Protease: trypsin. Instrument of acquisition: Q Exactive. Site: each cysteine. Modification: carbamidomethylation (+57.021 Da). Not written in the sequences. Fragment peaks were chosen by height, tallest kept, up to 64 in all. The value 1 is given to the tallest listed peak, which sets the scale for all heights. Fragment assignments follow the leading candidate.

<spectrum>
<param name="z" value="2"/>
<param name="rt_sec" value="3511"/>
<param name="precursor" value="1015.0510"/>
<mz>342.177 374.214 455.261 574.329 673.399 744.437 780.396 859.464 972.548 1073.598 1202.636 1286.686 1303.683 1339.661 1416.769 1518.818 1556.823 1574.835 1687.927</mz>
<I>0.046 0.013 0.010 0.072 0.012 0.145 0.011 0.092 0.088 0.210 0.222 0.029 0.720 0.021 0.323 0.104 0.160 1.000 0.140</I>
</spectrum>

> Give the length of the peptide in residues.
Length: 19 residues.

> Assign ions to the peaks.
342.177: b(3)
374.214: y(3)
455.261: b(4)
574.329: y(5)
673.399: y(6)
744.437: y(7)
859.464: y(8)
972.548: y(9)
1073.598: y(10)
1202.636: y(11)
1303.683: y(12)
1416.769: y(13)
1556.823: y(15)-H2O
1574.835: y(15)
1687.927: y(16)

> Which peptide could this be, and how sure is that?
* VNQIGTLTETLDAVSLAQR 99%

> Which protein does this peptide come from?
Enolase (eno, A0AAI8ZJK3), residues 336 to 354.

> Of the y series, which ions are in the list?
y3, y5, y6, y7, y8, y9, y10, y11, y12, y13, y15 and y16.